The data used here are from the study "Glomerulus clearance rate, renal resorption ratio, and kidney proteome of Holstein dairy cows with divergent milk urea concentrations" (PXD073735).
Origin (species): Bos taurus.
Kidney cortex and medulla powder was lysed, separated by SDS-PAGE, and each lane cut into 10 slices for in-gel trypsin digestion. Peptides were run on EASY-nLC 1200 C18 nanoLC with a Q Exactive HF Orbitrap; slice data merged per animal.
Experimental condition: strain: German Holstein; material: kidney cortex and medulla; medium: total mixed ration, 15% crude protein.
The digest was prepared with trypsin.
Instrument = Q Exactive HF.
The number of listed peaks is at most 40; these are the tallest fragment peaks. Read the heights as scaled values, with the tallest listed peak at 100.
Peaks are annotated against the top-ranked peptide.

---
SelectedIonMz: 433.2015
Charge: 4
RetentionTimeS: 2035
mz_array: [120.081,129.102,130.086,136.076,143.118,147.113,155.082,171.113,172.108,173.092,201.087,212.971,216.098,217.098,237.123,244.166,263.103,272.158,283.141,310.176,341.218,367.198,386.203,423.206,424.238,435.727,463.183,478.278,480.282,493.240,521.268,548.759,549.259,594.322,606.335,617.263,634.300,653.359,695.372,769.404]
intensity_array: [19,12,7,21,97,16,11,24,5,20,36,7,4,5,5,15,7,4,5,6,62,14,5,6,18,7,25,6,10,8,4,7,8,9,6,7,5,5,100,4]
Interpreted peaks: 147.113 -> y1+ | 244.166 -> y2+ | 341.218 -> y3+ | 171.113 -> y3++ | 478.278 -> y4+ | 606.335 -> y5+ | 769.404 -> y6+ | 435.727 -> y7++ | 493.240 -> y8++ | 423.206 -> y11+++ | 201.087 -> b2+ | 463.183 -> b4+ | 617.263 -> b6+ | 129.102 -> y1-H2O+ | 130.086 -> y1-NH3+ | 548.759 -> y9-NH3++ | 173.092 -> a2+ | 155.082 -> int PG | 263.103 -> int FD | 283.141 -> int PGQ | 120.081 -> imm. F | 136.076 -> imm. Y | 549.259 -> y9-NH3++ iso1
Best match: AEFDPGQDTYQHPPK
How sure: near certain, 99%
Chemical formula: C77H108N20O26; Monoisotopic mass: 1728.7744 Da; Intensity explained: 53%; Backbone bonds with an ion: 11 of 14; Source protein: Aconitate hydratase, mitochondrial (ACO2, P20004); Residues: 535-549; Organism: Bos taurus; Neutral mass: 1728.777 Da; Order not fixed by the main ion series: A1-E2, F3-D4, P5-G6